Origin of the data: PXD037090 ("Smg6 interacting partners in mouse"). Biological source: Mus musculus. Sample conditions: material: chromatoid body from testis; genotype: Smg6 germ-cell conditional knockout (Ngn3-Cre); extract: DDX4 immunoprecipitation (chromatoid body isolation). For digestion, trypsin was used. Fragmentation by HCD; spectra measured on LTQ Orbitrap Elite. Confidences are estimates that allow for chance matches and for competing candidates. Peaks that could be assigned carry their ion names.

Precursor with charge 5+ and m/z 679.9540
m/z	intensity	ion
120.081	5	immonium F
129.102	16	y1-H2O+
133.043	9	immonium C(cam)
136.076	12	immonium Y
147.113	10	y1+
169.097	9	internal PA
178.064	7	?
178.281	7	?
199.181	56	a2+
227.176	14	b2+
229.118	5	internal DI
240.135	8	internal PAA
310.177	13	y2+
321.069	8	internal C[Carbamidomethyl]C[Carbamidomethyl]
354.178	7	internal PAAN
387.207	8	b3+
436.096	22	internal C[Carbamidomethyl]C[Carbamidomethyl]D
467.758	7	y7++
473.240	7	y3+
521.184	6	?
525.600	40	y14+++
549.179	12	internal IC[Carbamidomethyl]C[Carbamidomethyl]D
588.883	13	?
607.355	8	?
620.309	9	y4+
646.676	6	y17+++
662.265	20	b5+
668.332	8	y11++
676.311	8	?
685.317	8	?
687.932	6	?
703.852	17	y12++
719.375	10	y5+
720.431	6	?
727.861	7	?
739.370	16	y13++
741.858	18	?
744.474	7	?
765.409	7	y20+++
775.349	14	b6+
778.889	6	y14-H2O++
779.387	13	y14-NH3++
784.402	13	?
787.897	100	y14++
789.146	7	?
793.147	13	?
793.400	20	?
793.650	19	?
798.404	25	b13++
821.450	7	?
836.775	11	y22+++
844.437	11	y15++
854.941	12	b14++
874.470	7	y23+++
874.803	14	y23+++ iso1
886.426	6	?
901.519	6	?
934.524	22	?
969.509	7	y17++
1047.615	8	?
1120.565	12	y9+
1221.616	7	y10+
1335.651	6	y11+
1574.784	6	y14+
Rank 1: LIC[Carbamidomethyl]C[Carbamidomethyl]DILDVLDKHLIPAANTGESKVFYYK
Confidence in the match: confident
Chemical formula: C154H243N37O45S2; Calculated monoisotopic mass: 3394.7305 Da; Error: +0.9 ppm; Bond coverage: 21 of 28; Protein: 14-3-3 protein epsilon (Ywhae, P62259); Protein positions: 95-123; Taxon: Mus musculus; Order not shown by the fragments: C4-D5, D8-V9, L10-K12, G21-E22, S23-K24